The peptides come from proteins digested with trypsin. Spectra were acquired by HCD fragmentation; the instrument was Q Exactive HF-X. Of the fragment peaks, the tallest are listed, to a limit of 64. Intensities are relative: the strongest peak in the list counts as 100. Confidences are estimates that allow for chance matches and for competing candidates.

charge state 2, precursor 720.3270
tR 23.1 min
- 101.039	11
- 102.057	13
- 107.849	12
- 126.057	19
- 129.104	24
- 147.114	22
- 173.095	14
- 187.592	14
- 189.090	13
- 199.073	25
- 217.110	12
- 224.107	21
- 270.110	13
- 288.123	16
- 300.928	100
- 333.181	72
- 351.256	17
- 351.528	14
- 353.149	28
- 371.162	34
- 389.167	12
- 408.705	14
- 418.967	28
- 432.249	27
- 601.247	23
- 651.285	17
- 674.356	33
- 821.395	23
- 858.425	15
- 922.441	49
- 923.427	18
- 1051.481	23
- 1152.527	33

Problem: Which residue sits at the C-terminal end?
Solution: K, lysine.

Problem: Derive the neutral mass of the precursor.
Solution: (m/z − 1.00728) × 2 = 1438.639 Da.

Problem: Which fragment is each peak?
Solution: {"147.114": "y1", "333.181": "y3", "432.249": "y4", "674.356": "y6", "821.395": "y7", "922.441": "y8", "1051.481": "y9", "1152.527": "y10", "288.123": "b3", "389.167": "b4", "129.104": "y1-H2O", "199.073": "b2-H2O", "270.110": "b3-H2O", "371.162": "b4-H2O", "601.247": "b6-H2O", "102.057": "a1", "189.090": "a2", "173.095": "int(AT)"}

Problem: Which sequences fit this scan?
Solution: ESATETM(ox)NQVGEK (prob. 99%)

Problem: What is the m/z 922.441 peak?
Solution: The identity of the m/z 922.441 peak is y8: the last 8 residues (TMNQVGEK), charge 1+.

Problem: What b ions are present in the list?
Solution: b3 and b4.